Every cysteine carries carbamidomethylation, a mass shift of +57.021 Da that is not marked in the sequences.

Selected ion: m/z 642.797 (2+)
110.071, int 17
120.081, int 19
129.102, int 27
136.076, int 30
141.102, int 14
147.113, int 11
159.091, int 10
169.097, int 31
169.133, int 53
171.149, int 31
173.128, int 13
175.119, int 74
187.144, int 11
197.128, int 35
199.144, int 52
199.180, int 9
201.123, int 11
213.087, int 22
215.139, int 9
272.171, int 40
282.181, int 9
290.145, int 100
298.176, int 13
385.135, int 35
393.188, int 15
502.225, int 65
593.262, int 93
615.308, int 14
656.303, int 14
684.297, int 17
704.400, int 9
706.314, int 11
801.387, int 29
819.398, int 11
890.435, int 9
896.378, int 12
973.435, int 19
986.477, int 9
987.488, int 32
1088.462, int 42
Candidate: VPN[Deamidated]GDWIPDDR, probability 99%
Elemental formula: C56H81N15O20
Matched intensity: 57%
Backbone bonds with an ion: 8 of 10
Neutral mass: 1283.579 Da
Order not shown by the fragments: G4-D5, P8-D9
Fragment matches: 290.145 = y2+, 593.262 = y10++, 175.119 = y1+, 502.225 = y4+, 169.133 = a2+, 1088.462 = y9+, 385.135 = internal-PN[Deamidated]GD, 197.128 = b2+, 801.387 = y6+, 213.087 = internal-PN[Deamidated], 973.435 = y8+, 684.297 = internal-PN[Deamidated]GDWI, 615.308 = y5+, 159.091 = imm(W)

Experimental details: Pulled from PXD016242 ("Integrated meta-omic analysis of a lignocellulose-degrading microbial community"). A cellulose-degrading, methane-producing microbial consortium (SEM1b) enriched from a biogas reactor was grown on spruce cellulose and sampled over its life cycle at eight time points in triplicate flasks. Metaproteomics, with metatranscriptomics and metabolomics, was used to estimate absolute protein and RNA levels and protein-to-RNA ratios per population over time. Sample conditions: organism: SEM1b microbial consortium (Ruminiclostridium thermocellum, Coprothermobacter proteolyticus, Methanothermobacter thermautotrophicus and others); material: cells from culture; medium: spruce cellulose medium; time: 13 h. Digestion protease: trypsin. Acquisition: HCD on Q Exactive.